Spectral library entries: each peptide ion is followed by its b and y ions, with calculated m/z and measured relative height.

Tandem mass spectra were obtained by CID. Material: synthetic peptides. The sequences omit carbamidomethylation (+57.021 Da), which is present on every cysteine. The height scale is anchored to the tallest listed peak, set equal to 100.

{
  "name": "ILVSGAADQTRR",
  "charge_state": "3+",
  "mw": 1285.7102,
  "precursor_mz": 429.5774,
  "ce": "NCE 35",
  "MZ": [874.449,746.390,727.398,675.353,612.372,587.320,560.326,541.334,530.778,481.244,470.297,437.728,413.276,409.217,373.699,338.180,331.220,326.244,227.175,216.638,175.119,166.114],
  "i": [1,1,1,1,1,10,1,1,100,17,1,4,1,1,1,1,1,3,17,1,1,1],
  "assignment": ["y8+","y6+","b8+","y5+","b7+","y11++","y4+","b6+","y10++","y9++","b5+","y8++","b4+","y7++","y6++","y5++","y2+","b3+","b2+","y3++","y1+","y2++"]
}

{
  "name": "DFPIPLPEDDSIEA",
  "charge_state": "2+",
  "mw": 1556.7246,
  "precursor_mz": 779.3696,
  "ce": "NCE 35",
  "MZ": [1468.684,1339.642,1295.637,1226.558,1198.584,1139.526,1085.500,1024.499,988.447,909.472,875.363,683.376,649.268,570.292,534.241,473.239,419.214,360.155,332.182,263.103,219.098],
  "i": [1,38,1,5,1,3,100,1,1,5,80,73,4,2,1,47,1,18,1,4,1],
  "assignment": ["b13+","b12+","y12+","b11+","y11+","b10+","y10+","b9+","y9+","b8+","y8+","b6+","y6+","b5+","y5+","b4+","y4+","b3+","y3+","b2+","y2+"]
}

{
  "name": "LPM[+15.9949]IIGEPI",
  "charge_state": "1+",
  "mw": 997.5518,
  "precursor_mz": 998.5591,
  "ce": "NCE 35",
  "MZ": [885.475,867.464,788.422,770.412,641.387,641.369,584.348,528.303,471.264,415.219,358.197,358.180],
  "i": [2,3,1,100,7,7,15,4,13,1,7,7],
  "assignment": ["y8+","b8+","y7+","b7+","y6+","b6+","b5+","y5+","b4+","y4+","y3+","b3+"]
}

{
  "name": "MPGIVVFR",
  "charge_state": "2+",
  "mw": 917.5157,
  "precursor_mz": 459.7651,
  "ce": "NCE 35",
  "MZ": [787.482,744.411,690.430,633.408,597.343,520.324,498.274,421.256,399.206,394.245,345.719,322.187,317.208,286.122,229.101,175.119],
  "i": [33,1,33,5,2,47,5,13,18,100,1,4,1,4,5,1],
  "assignment": ["y7+","b7+","y6+","y5+","b6+","y4+","b5+","y3+","b4+","y7++","y6++","y2+","y5++","b3+","b2+","y1+"]
}